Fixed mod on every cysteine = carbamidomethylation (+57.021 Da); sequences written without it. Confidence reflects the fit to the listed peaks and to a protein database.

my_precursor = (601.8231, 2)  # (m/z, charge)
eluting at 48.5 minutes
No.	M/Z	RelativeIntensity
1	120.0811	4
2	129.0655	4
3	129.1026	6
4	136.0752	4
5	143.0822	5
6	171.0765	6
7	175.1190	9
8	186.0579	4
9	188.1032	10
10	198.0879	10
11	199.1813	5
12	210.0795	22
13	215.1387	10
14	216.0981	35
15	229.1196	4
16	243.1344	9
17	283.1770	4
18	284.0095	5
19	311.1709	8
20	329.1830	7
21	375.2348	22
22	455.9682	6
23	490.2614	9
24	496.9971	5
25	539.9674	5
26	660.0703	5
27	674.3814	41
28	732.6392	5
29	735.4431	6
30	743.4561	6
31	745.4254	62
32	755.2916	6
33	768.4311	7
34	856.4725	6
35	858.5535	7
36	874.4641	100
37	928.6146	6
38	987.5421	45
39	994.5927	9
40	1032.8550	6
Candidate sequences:
1) NTLEAALDSIR: 99%
PTMs: none; Calculated mass: 1201.6303 Da; Precursor error: +1.1 ppm; Explained intensity: 72%; Bond coverage: 7 of 10; Protein match: Neuronal acetylcholine receptor subunit alpha-5 (CHRNA5, P30532); Location: 391-401; Observed mass: 1201.632 Da
Peak assignments: 874.46 [y8], 745.43 [y7], 987.54 [y9], 674.38 [y6], 216.10 [b2], 375.23 [y3], 188.10 [a2], 215.14 [internal TL], 198.09 [b2-H2O], 490.26 [y4], 175.12 [y1], 243.13 [internal LE], 311.17 [b3-H2O], 329.18 [b3], 143.08 [internal AA], 229.12 [internal LD]

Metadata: Taxon: Homo sapiens. The digest was prepared with trypsin. The spectra were recorded with HCD fragmentation.